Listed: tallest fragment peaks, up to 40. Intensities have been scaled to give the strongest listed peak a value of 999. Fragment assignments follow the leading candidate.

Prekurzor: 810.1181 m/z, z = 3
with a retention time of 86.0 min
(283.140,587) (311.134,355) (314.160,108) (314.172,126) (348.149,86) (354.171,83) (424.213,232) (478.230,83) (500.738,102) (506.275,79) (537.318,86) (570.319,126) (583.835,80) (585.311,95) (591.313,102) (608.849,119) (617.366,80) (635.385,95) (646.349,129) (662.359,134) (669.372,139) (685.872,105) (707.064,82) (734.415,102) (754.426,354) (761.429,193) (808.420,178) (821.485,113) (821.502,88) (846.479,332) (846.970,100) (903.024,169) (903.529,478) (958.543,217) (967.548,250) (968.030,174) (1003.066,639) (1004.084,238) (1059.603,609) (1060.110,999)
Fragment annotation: 283.140 a2, 311.134 b2, 314.172 internal LAE, 662.359 y11²⁺, 754.426 y13²⁺, 808.420 b7, 821.485 y7, 846.479 y15²⁺, 903.024 y16²⁺, 958.543 y8, 967.548 y17²⁺, 1003.066 y18²⁺, 1059.603 y19²⁺, 1060.110 y19²⁺ iso1
Rank 1: FYLAELALALDHLHSLGIIYR, probability 0.99
PTMs: none; Chemical formula: C116H178N28O29; Intensity explained: 60%; Backbone bonds with an ion: 10 of 20; Order not fixed by the main ion series: F1-Y2, A9-L10, D11-L13, S15-R21

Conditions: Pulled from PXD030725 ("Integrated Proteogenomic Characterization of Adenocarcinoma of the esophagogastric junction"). The sample was prepared from Homo sapiens. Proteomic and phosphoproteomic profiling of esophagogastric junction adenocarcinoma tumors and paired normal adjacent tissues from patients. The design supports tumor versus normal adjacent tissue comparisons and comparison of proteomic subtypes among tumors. Sample details: material: esophagogastric junction tissue. The protease used was trypsin. The mass spectrometer was autoflex.